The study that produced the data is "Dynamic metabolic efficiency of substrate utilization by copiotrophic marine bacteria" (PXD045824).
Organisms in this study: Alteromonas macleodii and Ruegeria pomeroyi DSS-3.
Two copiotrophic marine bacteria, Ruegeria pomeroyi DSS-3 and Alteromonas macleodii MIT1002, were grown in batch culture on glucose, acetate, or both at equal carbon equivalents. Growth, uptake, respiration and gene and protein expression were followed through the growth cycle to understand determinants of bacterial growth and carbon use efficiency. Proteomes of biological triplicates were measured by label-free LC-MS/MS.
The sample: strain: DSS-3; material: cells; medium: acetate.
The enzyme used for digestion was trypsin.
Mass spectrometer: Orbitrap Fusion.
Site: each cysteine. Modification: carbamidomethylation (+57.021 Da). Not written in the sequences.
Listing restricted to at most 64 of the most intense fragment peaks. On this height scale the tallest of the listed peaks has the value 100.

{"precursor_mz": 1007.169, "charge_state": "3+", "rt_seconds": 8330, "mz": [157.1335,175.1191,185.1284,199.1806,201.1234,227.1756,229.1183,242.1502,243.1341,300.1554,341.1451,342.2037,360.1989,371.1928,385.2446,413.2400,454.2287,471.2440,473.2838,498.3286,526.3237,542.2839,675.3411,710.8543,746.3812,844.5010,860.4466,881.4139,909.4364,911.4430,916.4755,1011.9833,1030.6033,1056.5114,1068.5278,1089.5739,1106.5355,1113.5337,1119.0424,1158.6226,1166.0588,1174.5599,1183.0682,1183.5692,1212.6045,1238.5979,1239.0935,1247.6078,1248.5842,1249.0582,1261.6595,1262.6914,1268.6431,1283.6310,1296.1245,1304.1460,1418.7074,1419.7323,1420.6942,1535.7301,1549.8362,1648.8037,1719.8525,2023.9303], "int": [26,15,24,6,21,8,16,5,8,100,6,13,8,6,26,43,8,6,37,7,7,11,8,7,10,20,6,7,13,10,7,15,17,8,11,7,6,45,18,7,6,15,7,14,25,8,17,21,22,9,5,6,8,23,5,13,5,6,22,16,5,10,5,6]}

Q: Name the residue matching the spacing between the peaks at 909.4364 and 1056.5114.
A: A gap of 147.0750 fits phenylalanine (F), residue mass 147.0684.

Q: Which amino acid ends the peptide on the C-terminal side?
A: Arginine (R).

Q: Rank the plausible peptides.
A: ALDILEQTLSDTALDHAVGFYASDLGQR [high]

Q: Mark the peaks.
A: 175.1191: y1 | 360.1989: y3 | 473.2838: y4 | 675.3411: y6 | 746.3812: y7 | 909.4364: y8 | 1056.5114: y9 | 1113.5337: y10 | 1212.6045: y11 | 1283.6310: y12 | 1420.6942: y13 | 710.8543: y13++ | 1535.7301: y14 | 1648.8037: y15 | 1719.8525: y16 | 1011.9833: y19++ | 1068.5278: y20++ | 1119.0424: y21++ | 1183.0682: y22++ | 1247.6078: y23++ | 1304.1460: y24++ | 185.1284: b2 | 300.1554: b3 | 413.2400: b4 | 526.3237: b5 | 1174.5599: y22-NH3++ | 1238.5979: y23-H2O++ | 1239.0935: y23-NH3++ | 157.1335: a2 | 385.2446: a4 | 498.3286: a5 | 199.1806: internal IL-CO | 201.1234: internal LS | 227.1756: internal IL | 229.1183: internal LD | 243.1341: internal LE | 342.2037: internal LDI | 371.1928: internal LEQ | 471.2440: internal DILE | 1183.5692: y22++ isotope
Probably co-isolated: AAMEIHLDPGALAEATGANGVSVPALVAAFR, charge 3, m/z 1007.19; its peaks: 844.5010: y8 | 881.4139: b8 | 1030.6033: y10 | 1106.5355: b11